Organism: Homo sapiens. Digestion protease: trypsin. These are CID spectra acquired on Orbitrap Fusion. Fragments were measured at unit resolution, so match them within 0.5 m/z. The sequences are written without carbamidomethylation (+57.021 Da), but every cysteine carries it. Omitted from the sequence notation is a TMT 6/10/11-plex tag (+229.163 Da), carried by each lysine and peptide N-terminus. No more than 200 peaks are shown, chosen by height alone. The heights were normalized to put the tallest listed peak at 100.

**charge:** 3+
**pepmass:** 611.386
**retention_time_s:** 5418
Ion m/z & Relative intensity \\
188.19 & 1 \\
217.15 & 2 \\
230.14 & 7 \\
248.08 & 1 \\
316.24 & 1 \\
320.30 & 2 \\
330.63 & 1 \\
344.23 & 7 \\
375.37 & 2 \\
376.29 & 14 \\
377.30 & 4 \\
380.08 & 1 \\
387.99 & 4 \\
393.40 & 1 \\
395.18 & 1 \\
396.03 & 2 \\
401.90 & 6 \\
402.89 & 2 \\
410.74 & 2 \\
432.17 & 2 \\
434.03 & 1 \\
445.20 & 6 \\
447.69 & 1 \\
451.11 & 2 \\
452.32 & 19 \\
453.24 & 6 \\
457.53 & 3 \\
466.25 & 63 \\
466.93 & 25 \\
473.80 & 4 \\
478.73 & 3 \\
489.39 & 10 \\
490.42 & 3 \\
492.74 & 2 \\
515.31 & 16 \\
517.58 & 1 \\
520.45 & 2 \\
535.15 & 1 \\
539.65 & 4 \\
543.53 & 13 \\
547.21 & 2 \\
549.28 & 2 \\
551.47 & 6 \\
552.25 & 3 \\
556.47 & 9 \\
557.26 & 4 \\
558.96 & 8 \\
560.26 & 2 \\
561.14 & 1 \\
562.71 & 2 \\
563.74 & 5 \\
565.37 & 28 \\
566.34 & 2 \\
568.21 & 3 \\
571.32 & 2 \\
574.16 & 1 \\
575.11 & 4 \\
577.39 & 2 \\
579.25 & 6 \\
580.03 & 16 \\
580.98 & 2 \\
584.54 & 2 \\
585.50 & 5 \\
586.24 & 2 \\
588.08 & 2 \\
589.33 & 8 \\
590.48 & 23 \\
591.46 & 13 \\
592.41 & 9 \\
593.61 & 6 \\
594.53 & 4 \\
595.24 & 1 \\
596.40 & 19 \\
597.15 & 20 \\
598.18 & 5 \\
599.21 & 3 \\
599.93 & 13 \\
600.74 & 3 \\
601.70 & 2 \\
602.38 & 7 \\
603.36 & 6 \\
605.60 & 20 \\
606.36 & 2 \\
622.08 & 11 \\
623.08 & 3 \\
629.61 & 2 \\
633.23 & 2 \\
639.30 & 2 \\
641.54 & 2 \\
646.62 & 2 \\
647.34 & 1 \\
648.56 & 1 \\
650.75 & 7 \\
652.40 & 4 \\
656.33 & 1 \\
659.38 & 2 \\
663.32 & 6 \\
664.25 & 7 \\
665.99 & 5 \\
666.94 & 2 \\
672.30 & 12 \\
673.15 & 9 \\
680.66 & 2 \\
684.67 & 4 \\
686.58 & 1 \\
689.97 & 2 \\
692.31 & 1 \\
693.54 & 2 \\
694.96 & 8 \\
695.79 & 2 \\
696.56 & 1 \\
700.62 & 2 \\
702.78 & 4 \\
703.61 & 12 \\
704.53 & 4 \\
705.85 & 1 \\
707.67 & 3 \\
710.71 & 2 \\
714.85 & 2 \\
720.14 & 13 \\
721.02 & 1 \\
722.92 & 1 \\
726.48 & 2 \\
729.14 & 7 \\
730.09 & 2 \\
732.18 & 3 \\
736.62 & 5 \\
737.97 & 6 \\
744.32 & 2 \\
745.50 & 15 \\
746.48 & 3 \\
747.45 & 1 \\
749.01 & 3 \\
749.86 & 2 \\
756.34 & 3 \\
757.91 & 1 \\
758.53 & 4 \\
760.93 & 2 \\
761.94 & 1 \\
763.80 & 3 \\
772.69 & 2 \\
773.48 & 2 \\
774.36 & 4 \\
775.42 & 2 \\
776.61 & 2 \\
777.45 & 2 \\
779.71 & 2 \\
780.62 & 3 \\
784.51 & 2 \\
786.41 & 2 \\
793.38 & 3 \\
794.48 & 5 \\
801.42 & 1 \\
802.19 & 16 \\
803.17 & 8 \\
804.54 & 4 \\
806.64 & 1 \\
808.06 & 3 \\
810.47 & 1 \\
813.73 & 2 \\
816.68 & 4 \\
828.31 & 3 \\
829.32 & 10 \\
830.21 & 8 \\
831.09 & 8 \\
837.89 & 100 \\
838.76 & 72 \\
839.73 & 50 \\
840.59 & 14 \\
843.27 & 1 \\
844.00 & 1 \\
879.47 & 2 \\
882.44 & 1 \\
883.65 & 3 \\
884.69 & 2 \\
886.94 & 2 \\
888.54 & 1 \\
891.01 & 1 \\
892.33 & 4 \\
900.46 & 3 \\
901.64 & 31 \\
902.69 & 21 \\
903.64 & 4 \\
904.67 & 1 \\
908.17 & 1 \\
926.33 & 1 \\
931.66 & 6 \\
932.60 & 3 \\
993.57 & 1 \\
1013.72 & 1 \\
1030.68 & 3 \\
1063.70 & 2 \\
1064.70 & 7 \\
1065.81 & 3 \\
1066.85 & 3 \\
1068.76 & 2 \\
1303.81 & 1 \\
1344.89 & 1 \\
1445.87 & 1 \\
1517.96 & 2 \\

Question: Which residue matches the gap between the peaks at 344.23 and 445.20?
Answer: It works out to 100.97, which fits threonine (T) (residue mass 101.05).

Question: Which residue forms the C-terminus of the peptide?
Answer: Residue: lysine (K).

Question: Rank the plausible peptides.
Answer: {"NTKEPTLTLK": "99%"}

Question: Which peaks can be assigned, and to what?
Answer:
  344.23 b1
  376.29 y1
  377.30 y1 M+1
  445.20 b2
  466.25 b4++
  489.39 y2
  490.42 y2 M+1
  556.47 b6-H2O++
  565.37 b6++
  590.48 y3
  605.60 precursor-H2O+++
  622.08 b7++
  672.30 b8++
  703.61 y4
  704.53 y4 M+1
  720.14 b9-H2O++
  804.54 y5
  901.64 y6
  902.69 y6 M+1
  931.66 b4
  932.60 b4 M+1
  1030.68 y7